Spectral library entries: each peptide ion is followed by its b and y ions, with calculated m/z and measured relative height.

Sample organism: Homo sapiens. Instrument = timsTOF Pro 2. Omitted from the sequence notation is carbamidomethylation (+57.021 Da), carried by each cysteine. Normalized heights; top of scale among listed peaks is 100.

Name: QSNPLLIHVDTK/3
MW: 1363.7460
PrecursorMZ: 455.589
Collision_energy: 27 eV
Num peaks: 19
248.160 64 y2
300.161 25 y5++
330.141 21 b3
356.703 22 y6++
363.187 83 y3
413.245 27 y7++
427.194 20 b4
462.256 69 y4
469.787 34 y8++
518.313 15 y9++
540.278 10 b5
559.304 12 b10++
599.315 61 y5
653.362 4 b6
712.399 100 y6
766.446 16 b7
825.483 48 y7
903.505 11 b8
938.567 22 y8

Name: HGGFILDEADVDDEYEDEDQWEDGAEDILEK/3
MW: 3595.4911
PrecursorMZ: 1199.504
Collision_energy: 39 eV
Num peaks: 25
276.155 46 y2
389.239 77 y3
512.262 73 b5
617.350 77 y5
625.346 62 b6
716.833 79 y12++
740.373 23 b7
746.393 59 y6
757.326 73 b14++
817.430 20 y7
838.868 86 y14++
869.415 77 b8
874.452 79 y8
896.381 86 y15++
903.379 48 b16++
940.452 20 b9
989.479 36 y9
1025.413 79 b18++
1055.479 71 b10
1118.521 41 y10
1146.956 100 b20++
1154.548 84 b11
1239.996 75 b21++
1269.575 39 b12
1271.517 52 y21++

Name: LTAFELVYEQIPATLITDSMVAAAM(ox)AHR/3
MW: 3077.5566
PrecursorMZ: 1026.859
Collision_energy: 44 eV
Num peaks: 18
433.245 14 b4
562.287 66 b5
672.325 16 y6
675.371 81 b6
743.362 14 y7
751.876 53 y14++
774.440 55 b7
842.430 45 y8
886.445 100 y17++
973.471 59 y9
1007.016 33 y19++
1060.503 40 y10
1066.546 33 b9
1071.538 69 y20++
1153.069 33 y21++
1175.530 14 y11
1194.604 67 b10
1276.577 47 y12

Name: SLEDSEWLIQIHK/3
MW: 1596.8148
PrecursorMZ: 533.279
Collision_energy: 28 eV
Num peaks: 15
284.172 16 y2
319.703 58 y5++
376.245 86 y6++
397.256 12 y3
469.285 46 y7++
525.314 63 y4
577.322 56 y9++
634.835 56 y10++
638.398 79 y5
661.268 33 b6
699.357 83 y11++
751.482 100 y6
847.347 59 b7
937.562 36 y7
960.431 12 b8

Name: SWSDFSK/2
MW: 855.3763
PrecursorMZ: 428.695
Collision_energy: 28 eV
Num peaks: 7
234.145 47 y2
274.119 21 b2
361.151 33 b3
381.213 51 y3
496.240 69 y4
583.272 100 y5
769.352 32 y6

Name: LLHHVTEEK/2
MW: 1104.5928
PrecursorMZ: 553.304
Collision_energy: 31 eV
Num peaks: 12
276.155 38 y2
364.234 82 b3
405.198 33 y3
501.293 44 b4
506.246 8 y4
600.362 35 b5
605.314 65 y5
701.409 25 b6
742.373 100 y6
830.452 15 b7
879.432 37 y7
959.495 45 b8